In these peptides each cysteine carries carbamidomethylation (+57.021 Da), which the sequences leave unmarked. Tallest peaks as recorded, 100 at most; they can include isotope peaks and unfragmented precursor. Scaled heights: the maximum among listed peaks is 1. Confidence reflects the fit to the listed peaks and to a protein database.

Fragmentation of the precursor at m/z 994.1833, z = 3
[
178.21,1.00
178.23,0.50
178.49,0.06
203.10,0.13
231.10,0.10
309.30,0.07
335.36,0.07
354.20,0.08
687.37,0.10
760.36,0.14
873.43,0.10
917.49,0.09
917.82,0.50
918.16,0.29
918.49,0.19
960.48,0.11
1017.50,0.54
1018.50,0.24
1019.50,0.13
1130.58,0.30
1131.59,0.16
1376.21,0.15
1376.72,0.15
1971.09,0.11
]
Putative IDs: {"TEPTAQQNLALQLAEK[+114.0429]LGSLVENNER": 0.60}
Peak assignments: 203.10 -> a2, 231.10 -> b2, 760.36 -> y6, 873.43 -> y7, 960.48 -> y8, 1017.50 -> y9, 1018.50 -> y9 isotope, 1019.50 -> y9 2nd isotope, 1130.58 -> y10, 1131.59 -> y10 isotope

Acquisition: Source species: Homo sapiens. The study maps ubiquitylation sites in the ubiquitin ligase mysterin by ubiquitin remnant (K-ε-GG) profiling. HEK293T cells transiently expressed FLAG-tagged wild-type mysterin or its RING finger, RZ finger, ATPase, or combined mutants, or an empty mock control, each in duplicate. Digestion protease: trypsin. Measured on Orbitrap Fusion Lumos (HCD).